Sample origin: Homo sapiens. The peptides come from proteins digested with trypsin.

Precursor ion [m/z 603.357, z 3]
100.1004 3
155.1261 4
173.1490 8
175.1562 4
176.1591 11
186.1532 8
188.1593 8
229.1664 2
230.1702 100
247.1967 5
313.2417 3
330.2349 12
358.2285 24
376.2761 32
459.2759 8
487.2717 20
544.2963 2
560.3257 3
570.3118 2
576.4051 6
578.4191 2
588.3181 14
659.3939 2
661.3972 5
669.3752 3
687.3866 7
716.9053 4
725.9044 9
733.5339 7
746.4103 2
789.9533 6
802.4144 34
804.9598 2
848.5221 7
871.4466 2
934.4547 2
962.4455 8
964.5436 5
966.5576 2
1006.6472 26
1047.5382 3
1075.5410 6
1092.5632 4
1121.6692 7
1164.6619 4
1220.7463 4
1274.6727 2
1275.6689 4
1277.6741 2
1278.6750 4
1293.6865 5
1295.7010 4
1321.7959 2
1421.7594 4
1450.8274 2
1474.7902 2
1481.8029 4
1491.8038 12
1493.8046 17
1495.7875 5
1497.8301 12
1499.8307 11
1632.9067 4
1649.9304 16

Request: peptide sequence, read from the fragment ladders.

Precursor m/z = 603.357, charge = 3+, neutral mass = 1807.049 Da.

y ions read from the C-terminal end; the starting point is water plus a proton (19.018):
y1 376.2761: +357.2583 = K(+229.16)
y2 733.5339: +357.2578 = K(+229.16)
y4 1006.6472: +273.1133 = a gap that may be C(+57.02) + L/I, or S + W (this step gives no order)
y5 1121.6692: +115.0220 = D
y6 1220.7463: +99.0771 = V
y7 1321.7959: +101.0496 = T
y8 1450.8274: +129.0315 = E
Intact peptide (MH+) less the final y ion: 357.23 = Q with the terminal +229.16

b series, read from the N-terminus, beginning at a proton (1.007):
b1 358.2285: +357.2212 = Q with the terminal +229.16
b2 487.2717: +129.0432 = E
b3 588.3181: +101.0464 = T
b4 687.3866: +99.0685 = V
b5 802.4144: +115.0278 = D
b6 962.4455: +160.0311 = C(+57.02)
b7 1075.5410: +113.0955 = L/I
Beyond the last b ion, up to the whole peptide (MH+, less water): 714.50 = maybe K(+229.16) + K(+229.16)

Record: peptide [TMT6plex]-QETVDC[Carbamidomethyl]LK[TMT6plex]K[TMT6plex], matched; mass 1807.048 Da, calculated. The mass differences alone cannot distinguish L from I.

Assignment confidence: near certain
Interpreted peaks:
tag ion 230.17
b5 802.41
y1 376.28
y4 1006.65
b1 358.23
b2 487.27
b3 588.32
a1 330.23
a2 459.28
b6 962.45
y2 733.53
y5 1121.67
b4 687.39
b7 1075.54
y7(2+) 661.40
y6 1220.75
b8(2+) 716.91
a7 1047.54
b4-H2O 669.38
a3 560.33
a6 934.45
b3-H2O 570.31
a4 659.39
y7 1321.80
y8 1450.83
int DC[Carbamidomethyl]LK[TMT6plex] 746.41